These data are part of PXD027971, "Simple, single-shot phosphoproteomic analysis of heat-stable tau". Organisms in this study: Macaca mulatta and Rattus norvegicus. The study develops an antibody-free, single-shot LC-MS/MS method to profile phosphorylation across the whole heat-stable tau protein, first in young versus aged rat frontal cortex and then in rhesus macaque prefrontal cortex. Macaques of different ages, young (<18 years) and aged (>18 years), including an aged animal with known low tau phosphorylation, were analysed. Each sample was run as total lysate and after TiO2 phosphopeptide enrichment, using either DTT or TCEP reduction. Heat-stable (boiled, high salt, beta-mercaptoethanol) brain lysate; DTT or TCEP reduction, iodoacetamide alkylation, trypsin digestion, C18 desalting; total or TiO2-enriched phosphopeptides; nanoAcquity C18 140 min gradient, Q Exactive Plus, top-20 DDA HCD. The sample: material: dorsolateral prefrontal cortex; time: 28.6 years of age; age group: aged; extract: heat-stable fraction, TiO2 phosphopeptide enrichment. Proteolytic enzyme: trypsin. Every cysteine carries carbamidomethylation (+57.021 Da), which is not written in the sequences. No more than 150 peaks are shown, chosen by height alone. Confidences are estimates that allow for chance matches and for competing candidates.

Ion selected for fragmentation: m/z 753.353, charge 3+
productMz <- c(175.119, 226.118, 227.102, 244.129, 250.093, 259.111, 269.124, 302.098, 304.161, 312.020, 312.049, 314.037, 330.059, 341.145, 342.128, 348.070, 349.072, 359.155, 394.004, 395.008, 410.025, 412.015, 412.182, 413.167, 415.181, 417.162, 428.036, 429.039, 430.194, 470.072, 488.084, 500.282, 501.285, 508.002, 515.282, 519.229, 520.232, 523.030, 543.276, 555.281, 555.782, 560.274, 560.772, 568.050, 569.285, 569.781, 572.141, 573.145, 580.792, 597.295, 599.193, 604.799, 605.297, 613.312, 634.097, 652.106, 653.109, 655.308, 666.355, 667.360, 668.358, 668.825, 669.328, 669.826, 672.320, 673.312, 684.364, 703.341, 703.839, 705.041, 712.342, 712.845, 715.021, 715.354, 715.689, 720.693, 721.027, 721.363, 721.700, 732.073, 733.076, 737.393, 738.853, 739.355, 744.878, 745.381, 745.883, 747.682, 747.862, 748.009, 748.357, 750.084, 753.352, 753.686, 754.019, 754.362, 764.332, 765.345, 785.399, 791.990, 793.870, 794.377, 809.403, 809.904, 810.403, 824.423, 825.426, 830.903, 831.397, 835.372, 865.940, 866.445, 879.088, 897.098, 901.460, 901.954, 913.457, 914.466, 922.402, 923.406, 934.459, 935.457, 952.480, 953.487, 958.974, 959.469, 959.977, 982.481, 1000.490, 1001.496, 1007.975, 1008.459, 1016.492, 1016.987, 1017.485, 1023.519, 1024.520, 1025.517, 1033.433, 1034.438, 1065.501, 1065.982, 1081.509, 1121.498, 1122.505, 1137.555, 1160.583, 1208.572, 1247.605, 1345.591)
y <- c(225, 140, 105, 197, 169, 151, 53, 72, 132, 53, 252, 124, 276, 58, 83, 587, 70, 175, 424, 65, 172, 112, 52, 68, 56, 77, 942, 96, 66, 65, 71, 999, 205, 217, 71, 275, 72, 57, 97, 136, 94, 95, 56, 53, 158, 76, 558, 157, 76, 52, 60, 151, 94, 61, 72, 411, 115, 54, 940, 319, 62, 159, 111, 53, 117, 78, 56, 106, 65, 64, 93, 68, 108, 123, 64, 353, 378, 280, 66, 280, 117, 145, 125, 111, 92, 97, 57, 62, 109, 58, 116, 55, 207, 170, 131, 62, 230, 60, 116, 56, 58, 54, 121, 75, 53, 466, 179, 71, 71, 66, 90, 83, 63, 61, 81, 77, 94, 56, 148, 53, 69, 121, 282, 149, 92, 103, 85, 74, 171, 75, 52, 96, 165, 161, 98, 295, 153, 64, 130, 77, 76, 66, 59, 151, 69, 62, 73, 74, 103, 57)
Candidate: KDDALELQSHAQSAPS(ph)PVER (firm)
Modified residues: phosphorylation on S16; Elemental formula: C91H149N28O37P; Intensity explained: 61%; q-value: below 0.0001; Measured neutral mass: 2257.037 Da
Explained peaks:
- 175.119: y1
- 226.118: b2-H2O
- 227.102: b2-NH3
- 244.129: b2
- 302.098: DDA internal
- 304.161: y2
- 341.145: b3-H2O
- 342.128: b3-NH3
- 359.155: b3
- 412.182: b4-H2O
- 413.167: b4-NH3
- 415.181: DDAL internal
- 430.194: b4
- 500.282: y4
- 501.285: y4+i
- 515.282: a5
- 543.276: b5
- 560.274: b10-H2O²⁺
- 560.772: b10-H2O²⁺+i
- 569.285: b10²⁺
- 569.781: b10²⁺+i
- 580.792: y11-H3PO4²⁺
- 604.799: b11²⁺
- 605.297: b11²⁺+i
- 666.355: y6-H3PO4
- 667.360: y6-H3PO4+i
- 668.358: y6-H3PO4+2i
- 668.825: b12²⁺
- 669.328: b12²⁺+i
- 669.826: b12²⁺+2i
- 672.320: b6
- 703.341: b13-H2O²⁺
- 703.839: b13-H2O²⁺+i
- 712.342: b13²⁺
- 712.845: b13²⁺+i
- 720.693: precursor-H3PO4³⁺
- 721.027: precursor-H3PO4³⁺+i
- 721.363: precursor-H3PO4³⁺+2i
- 721.700: precursor-H3PO4³⁺+3i
- 737.393: y7-H3PO4
- 738.853: b14-H2O²⁺
- 739.355: b14-H2O²⁺+i
- 744.878: y14-H3PO4²⁺
- 745.381: y14-H3PO4²⁺+i
- 745.883: y14-H3PO4²⁺+2i
- 747.682: precursor-NH3³⁺
- 747.862: b14²⁺
- 748.357: b14²⁺+i
- 753.352: precursor³⁺
- 753.686: precursor³⁺+i
- 754.019: precursor³⁺+2i
- 764.332: y6
- 785.399: b7
- 793.870: y14²⁺
- 794.377: y14²⁺+i
- 809.403: y15-H3PO4²⁺
- 809.904: y15-H3PO4²⁺+i
- 810.403: y15-H3PO4²⁺+2i
- 824.423: y8-H3PO4
- 825.426: y8-H3PO4+i
- 830.903: b16-H3PO4²⁺
- 831.397: b16-H3PO4²⁺+i
- 835.372: y7
- 865.940: y16-H3PO4²⁺
- 866.445: y16-H3PO4²⁺+i
- 901.460: y17-H3PO4²⁺
- 913.457: b8
- 914.466: b8+i
- 922.402: y8
- 923.406: y8+i
- 952.480: y9-H3PO4
- 953.487: y9-H3PO4+i
- 958.974: y18-H3PO4²⁺
- 959.469: y18-H3PO4²⁺+i
- 959.977: y18-H3PO4²⁺+2i
- 982.481: b9-H2O
- 1000.490: b9
- 1001.496: b9+i
- 1007.975: y18²⁺
- 1016.492: y19-H3PO4²⁺
- 1016.987: y19-H3PO4²⁺+i
- 1017.485: y19-H3PO4²⁺+2i
- 1023.519: y10-H3PO4
- 1024.520: y10-H3PO4+i
- 1025.517: y10-H3PO4+2i
- 1033.433: y9-NH3
- 1034.438: y9-NH3+i
- 1121.498: y10
- 1122.505: y10+i
- 1137.555: b10
- 1160.583: y11-H3PO4
- 1247.605: y12-H3PO4
- 1345.591: y12